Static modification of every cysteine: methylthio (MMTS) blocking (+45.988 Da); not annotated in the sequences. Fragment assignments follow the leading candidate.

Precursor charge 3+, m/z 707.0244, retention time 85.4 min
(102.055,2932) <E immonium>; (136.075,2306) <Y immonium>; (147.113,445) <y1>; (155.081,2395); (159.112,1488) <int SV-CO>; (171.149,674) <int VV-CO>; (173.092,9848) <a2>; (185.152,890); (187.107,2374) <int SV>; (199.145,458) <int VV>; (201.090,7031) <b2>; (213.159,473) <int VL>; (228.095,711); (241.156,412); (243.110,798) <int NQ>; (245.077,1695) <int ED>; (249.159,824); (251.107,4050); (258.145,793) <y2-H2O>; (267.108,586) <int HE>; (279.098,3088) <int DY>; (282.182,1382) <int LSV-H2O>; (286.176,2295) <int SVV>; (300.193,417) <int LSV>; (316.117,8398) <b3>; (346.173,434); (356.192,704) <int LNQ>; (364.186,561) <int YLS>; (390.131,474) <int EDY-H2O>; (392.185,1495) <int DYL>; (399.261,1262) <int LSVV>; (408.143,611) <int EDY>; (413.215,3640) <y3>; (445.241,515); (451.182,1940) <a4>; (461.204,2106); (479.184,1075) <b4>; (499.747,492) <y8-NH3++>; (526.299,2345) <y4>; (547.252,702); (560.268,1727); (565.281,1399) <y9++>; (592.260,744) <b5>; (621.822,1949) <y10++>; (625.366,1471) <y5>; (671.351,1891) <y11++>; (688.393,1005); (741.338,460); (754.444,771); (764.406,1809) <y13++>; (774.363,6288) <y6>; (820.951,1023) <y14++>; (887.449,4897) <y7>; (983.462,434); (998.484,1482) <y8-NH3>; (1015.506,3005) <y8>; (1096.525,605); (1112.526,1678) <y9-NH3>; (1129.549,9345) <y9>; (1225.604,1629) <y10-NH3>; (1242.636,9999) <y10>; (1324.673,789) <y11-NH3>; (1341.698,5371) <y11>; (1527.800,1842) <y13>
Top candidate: AEDYLSVVLNQLCVLHEK
Reliability: secure
Lower-ranked matches: n/a
Mass error: +1.1 ppm
Share of listed intensity explained: 87%
Cleavages seen: 14 of 17
Protein: Albumin (ALB, P02768)
Residues: 473-490
Protein's organism: Homo sapiens

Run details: The sample was taken from Homo sapiens. The peptides result from digestion with trypsin. Acquisition instrument: Orbitrap Exploris 480.